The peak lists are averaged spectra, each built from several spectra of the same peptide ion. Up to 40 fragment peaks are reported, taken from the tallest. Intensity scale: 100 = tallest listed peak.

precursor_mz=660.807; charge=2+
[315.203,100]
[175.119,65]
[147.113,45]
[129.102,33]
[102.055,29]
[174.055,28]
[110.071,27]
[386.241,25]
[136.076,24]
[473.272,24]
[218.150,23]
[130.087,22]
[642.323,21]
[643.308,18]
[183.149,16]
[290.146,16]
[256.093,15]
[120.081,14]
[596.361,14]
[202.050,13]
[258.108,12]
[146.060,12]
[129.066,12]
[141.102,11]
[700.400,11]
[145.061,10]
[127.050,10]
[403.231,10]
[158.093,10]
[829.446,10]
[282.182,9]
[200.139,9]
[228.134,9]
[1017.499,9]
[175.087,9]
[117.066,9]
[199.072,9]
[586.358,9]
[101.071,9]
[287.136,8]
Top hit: GSEW(diox)ENLSAPAK (0.99)
Modifications: dioxidation on W4; Formula: C56H85N15O22; Explained intensity: 51%; Backbone bonds with an ion: 9 of 11; Protein match: Protein-export membrane protein SecG (secG, P0AG99); Species: Escherichia coli; Stretches of unproven order: G1-S2, E3-W4
Annotated peaks: 315.203 -> y3; 147.113 -> y1; 129.102 -> y1-H2O; 102.055 -> immonium E; 386.241 -> y4; 473.272 -> y5; 218.150 -> y2; 130.087 -> y1-NH3; 256.093 -> b3-H2O; 700.400 -> y7; 145.061 -> b2; 127.050 -> b2-H2O; 829.446 -> y8; 200.139 -> y2-H2O; 228.134 -> internal-NL; 117.066 -> a2; 586.358 -> y6

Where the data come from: Source organism: Escherichia coli. Fragmentation was done with HCD.